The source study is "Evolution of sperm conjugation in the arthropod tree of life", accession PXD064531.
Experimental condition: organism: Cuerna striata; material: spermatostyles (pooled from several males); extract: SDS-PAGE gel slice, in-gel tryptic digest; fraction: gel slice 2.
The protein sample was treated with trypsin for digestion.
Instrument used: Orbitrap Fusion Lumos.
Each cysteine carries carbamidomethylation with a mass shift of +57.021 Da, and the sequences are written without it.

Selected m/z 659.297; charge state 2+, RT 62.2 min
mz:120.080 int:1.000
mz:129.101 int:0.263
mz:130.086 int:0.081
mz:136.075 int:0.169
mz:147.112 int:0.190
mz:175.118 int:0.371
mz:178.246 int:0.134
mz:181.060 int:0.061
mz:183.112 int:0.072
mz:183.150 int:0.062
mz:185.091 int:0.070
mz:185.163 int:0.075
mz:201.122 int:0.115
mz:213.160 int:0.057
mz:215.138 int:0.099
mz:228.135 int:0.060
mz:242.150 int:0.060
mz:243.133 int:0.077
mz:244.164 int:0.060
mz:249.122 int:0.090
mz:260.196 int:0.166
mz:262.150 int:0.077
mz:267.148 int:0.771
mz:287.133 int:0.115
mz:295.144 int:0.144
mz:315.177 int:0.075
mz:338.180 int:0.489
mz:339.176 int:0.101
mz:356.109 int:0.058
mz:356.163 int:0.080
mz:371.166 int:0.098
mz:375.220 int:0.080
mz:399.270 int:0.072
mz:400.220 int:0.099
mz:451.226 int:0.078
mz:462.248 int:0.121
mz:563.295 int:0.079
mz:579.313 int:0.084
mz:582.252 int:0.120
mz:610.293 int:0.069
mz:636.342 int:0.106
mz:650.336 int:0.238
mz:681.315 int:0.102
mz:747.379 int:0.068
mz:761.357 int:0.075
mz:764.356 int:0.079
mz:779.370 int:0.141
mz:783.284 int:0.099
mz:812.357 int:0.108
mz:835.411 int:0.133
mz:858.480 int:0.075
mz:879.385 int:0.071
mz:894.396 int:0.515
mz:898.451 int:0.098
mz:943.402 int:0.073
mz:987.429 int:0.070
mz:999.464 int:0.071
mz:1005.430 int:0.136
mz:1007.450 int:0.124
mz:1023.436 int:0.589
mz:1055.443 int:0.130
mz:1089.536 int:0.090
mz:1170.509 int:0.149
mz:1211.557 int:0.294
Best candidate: FFEDESTSDLK
Posterior probability: 0.99
Lower-ranked matches: nothing close
Elemental formula: C58H84N12O23; Theoretical neutral mass: 1316.5772 Da; Intensity explained: 48%; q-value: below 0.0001; From protein: PCI domain-containing protein (g.14269, A0A1B6ER76); Order not shown by the fragments: none
Peak annotations: 120.080 imm(F), 267.148 a2, 1023.436 y9, 894.396 y8, 129.101 y1-H2O, 650.336 y6, 147.112 y1, 260.196 y2, 1170.509 y10, 295.144 b2, 779.370 y7, 1005.430 y9-H2O, 462.248 y4, 130.086 y1-NH3, 375.220 y3, 563.295 y5, 761.357 y7-H2O